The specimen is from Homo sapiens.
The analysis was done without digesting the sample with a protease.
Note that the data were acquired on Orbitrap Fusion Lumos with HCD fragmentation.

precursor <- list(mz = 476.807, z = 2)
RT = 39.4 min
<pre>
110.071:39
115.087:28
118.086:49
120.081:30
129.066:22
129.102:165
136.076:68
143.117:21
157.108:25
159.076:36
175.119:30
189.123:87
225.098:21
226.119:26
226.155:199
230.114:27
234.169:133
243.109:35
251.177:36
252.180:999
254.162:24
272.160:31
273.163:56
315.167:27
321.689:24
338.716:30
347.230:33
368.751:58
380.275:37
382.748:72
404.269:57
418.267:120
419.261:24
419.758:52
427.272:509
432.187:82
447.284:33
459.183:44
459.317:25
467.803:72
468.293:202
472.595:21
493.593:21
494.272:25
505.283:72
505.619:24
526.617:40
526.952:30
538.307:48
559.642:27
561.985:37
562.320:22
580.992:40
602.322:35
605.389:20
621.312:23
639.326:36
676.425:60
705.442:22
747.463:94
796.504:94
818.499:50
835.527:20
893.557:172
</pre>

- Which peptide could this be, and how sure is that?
  RPRLVAAAV - 98%

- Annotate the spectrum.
  * 468.293 = p-NH3++
* 418.267 = b8++
* 796.504 = y8
* 747.463 = b7-NH3
* 189.123 = y2
* 382.748 = b7++
* 467.803 = p-H2O++
* 676.425 = b6-NH3
* 818.499 = b8-NH3
* 118.086 = y1
* 347.230 = b6++
* 338.716 = b6-NH3++
* 254.162 = b2
* 835.527 = b8
* 605.389 = b5-NH3

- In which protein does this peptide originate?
  Protein ecdysoneless homolog (ECD, O95905), residues 224 to 232.

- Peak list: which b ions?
  b2, b6, b7 and b8.

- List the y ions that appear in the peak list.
  y1, y2 and y8.

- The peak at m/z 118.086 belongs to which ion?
  It is y1 at m/z 118.086: the last residue (V), charge 1+.